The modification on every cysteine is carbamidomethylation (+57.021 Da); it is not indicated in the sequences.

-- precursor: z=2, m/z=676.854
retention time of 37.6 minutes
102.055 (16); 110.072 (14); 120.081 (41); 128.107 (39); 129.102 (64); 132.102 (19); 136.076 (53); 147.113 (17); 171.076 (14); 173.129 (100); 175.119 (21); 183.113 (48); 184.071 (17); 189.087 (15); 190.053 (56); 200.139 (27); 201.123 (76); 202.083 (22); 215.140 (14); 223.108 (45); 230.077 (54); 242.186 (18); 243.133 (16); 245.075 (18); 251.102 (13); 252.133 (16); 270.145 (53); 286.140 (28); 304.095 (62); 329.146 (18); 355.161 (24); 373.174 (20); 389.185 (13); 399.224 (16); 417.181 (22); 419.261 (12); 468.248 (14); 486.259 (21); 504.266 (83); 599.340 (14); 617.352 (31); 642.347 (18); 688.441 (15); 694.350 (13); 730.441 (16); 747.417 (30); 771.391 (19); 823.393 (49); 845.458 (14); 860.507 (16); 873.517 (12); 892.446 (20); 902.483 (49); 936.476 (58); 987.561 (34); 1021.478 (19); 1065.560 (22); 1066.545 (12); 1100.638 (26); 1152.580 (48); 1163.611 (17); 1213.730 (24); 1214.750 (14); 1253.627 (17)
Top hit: VTSYGDLLKDEL (0.99)
Modified residues: none; Calculated monoisotopic mass: 1351.6871 Da; Cleavages seen: 8 of 11; Order not shown by the fragments: S3-Y4, K9-E11
Ion assignments: y1 (132.102) | y4 (504.266) | y5 (617.352) | y6 (730.441) | y7 (845.458) | y8 (902.483) | y10 (1152.580) | y11 (1253.627) | b2 (201.123) | y2-H2O (243.133) | y4-H2O (486.259) | y5-H2O (599.340) | b2-H2O (183.113) | b3-H2O (270.145) | a2 (173.129) | GDL internal (286.140) | KDE-H2O internal (355.161) | KDE internal (373.174) | GDLL internal (399.224) | immonium E (102.055) | immonium Y (136.076)

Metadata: Source species: Pocillopora acuta. Experimental condition: material: whole larvae (pool of 10); time: stage 4 settler. Digest: trypsin. The spectra come from Q Exactive HF, and fragmentation was by HCD.